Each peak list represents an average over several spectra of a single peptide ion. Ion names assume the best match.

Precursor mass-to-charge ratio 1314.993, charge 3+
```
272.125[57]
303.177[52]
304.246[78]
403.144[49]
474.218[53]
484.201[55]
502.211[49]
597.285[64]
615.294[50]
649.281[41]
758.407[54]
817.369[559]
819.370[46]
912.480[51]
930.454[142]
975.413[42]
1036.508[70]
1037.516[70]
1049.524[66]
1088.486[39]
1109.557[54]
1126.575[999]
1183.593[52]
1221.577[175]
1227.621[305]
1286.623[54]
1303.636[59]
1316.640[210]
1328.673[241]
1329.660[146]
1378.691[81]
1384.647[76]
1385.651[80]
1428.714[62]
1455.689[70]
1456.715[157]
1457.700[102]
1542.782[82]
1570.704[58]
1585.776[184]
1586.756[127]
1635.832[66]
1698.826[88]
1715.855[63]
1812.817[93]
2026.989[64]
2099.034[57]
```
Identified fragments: {"y5": 649.281, "y7": 817.369, "y8": 930.454, "y10": 1126.575, "y11": 1227.621, "y12": 1328.673, "y13": 1456.715, "y14": 1585.776, "y15": 1698.826, "y22²⁺": 1286.623, "y24²⁺": 1378.691, "b9": 975.413, "b10": 1088.486, "b18": 2026.989, "b19²⁺": 1049.524, "b26²⁺": 1457.700, "y10-NH3": 1109.557, "y12 isotope": 1329.660, "y14 isotope": 1586.756}
Ranked matches:
1. EALEAC[Carbamidomethyl]SVDLVALRQELEAFIEQTTPVLPASEEER (90%)
Monoisotopic mass: 3941.9568 Da
Bond coverage: 16 of 34
From protein: ATP-dependent Clp protease ATP-binding subunit ClpA (clpA, P0ABH9)
Protein positions: 42-76

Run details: Sampled organism(s): Escherichia coli. Fragmentation: HCD.